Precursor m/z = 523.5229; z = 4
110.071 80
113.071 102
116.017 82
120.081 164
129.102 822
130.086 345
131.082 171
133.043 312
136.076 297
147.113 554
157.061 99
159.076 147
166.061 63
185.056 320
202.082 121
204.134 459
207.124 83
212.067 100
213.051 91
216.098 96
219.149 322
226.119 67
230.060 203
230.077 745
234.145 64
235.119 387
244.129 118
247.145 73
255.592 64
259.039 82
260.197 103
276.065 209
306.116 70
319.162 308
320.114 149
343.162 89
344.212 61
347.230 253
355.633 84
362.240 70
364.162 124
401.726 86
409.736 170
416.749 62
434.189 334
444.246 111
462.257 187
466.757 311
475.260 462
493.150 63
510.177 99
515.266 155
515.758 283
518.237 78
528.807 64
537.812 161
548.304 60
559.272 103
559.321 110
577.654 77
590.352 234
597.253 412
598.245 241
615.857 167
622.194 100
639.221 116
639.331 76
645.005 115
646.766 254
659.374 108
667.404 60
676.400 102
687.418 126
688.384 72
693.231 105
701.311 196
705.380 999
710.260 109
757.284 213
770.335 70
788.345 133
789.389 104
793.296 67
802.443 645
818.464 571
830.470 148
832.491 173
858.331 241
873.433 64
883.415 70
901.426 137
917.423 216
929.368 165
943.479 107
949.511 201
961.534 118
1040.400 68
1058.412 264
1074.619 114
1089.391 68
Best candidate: (+42.01)-NFKISMFSYLLDKDSLK (0.90)
Formula: C97H151N21O28S
Monoisotopic mass: 2090.0758 Da
Precursor error: -6.4 ppm
Matched intensity: 26%
Backbone bonds with an ion: 8 of 16
Peak labels:
| m/z | ion |
|---|---|
| 120.081 | Imm-F |
| 129.102 | y1-H2O |
| 130.086 | y1-NH3 |
| 136.076 | Imm-Y |
| 147.113 | y1 |
| 157.061 | b1 |
| 260.197 | y2 |
| 347.230 | y3 |
| 409.736 | y7 2+ |
| 444.246 | y4-H2O |
| 462.257 | y4 |
| 590.352 | y5 |
| 705.380 | y6 |
| 818.464 | y7 |

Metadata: Sample source (organism): Borreliella burgdorferi. Recorded for this sample: run type: fraction series; strain: B31-5A4; extract: total proteome, high pH reversed-phase fractionation; fraction: fraction 4.